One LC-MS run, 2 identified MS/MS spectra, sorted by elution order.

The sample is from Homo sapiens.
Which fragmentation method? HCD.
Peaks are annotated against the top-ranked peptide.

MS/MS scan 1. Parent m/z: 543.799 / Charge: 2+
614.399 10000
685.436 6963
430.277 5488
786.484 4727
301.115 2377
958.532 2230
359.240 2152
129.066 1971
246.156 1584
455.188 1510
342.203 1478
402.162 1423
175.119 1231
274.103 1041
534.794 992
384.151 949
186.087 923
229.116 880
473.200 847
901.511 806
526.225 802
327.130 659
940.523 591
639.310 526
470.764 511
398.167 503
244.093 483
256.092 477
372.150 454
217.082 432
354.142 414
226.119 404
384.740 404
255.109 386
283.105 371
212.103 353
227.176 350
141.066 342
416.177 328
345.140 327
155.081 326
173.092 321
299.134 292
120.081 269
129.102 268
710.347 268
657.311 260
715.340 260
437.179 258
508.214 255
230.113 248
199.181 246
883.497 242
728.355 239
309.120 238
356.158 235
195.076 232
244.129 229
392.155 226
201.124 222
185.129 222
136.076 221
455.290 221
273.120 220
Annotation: y1 +R at 175.119 | y2 +A at 246.156 | y3 +L at 359.240 | y4 +A at 430.277 | y6 +AL at 614.399 | y7 +A at 685.436 | y8 +T at 786.484 | y9 +D at 901.511 | y10 +G at 958.532 | b2 +GA at 129.066 | b3 +G at 186.087 | b4 +D at 301.115 | b5 +T at 402.162 | b6 +A at 473.200 | b9 +ALA at 728.355 | y8-H2O++ at 384.740 | y9-H2O at 883.497 | y10-H2O at 940.523 | y10-H2O++ at 470.764 | b4-H2O at 283.105 | b5-H2O at 384.151 | b6-H2O at 455.188 | b7-H2O at 526.225 | b8-H2O at 639.310 | b9-H2O at 710.347 | a4 at 273.120 | parent-H2O++ at 534.794 | internal TA-H2O at 155.081 | internal TA at 173.092 | internal AL at 185.129 | internal DT at 217.082 | internal TAA-H2O at 226.119 | internal AGD at 244.093 | internal TAA at 244.129 | internal GDT-H2O at 256.092 | internal GDT at 274.103 | internal AGDT at 345.140
Peptide matches:
- GAGDTAALALAR	high, 99%
Modified residues: none | Formula: C45H79N15O16 | Share of listed intensity explained: 84% | Bond coverage: 9 of 11 | Protein: NLR family member X1 (NLRX1, Q86UT6)

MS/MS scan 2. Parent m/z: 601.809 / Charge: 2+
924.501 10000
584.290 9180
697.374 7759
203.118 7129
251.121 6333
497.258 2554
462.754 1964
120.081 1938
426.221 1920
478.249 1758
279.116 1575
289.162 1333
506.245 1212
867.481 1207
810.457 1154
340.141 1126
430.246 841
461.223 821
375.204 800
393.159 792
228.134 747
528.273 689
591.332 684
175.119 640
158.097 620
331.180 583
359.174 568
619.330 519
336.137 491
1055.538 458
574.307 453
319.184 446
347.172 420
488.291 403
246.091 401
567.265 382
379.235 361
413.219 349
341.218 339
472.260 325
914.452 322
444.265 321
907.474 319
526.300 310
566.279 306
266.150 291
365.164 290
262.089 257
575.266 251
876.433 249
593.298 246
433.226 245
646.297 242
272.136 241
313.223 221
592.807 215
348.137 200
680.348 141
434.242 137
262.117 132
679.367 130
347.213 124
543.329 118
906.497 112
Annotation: y1 +R at 175.119 | y2 +N at 289.162 | y3 +H at 426.221 | y4 +A at 497.258 | y5 +S at 584.290 | y6 +L at 697.374 | y7 +L at 810.457 | y8 +G at 867.481 | y8++ at 434.242 | y9 +G at 924.501 | y9++ at 462.754 | y10 +M at 1055.538 | y10++ at 528.273 | b2 +FM at 279.116 | b3 +G at 336.137 | b4 +G at 393.159 | b5 +L at 506.245 | b6 +L at 619.330 | b9 +SAH at 914.452 | y2-NH3 at 272.136 | y5-H2O at 566.279 | y5-NH3 at 567.265 | y6-H2O at 679.367 | y6-NH3 at 680.348 | y9-H2O at 906.497 | y9-NH3 at 907.474 | a2 at 251.121 | a4 at 365.164 | a5 at 478.249 | a6 at 591.332 | parent-H2O++ at 592.807 | parent-NH3++ at 593.298 | internal GGL at 228.134 | internal MGG at 246.091 | internal GGLL at 341.218 | internal MGGL at 359.174 | Imm-F at 120.081
Peptide matches:
- FMGGLLSAHNR	high, 99%
Modified residues: none | Formula: C52H83N17O14S | Share of listed intensity explained: 77% | Bond coverage: 10 of 10 | Protein: NLR family member X1 (NLRX1, Q86UT6)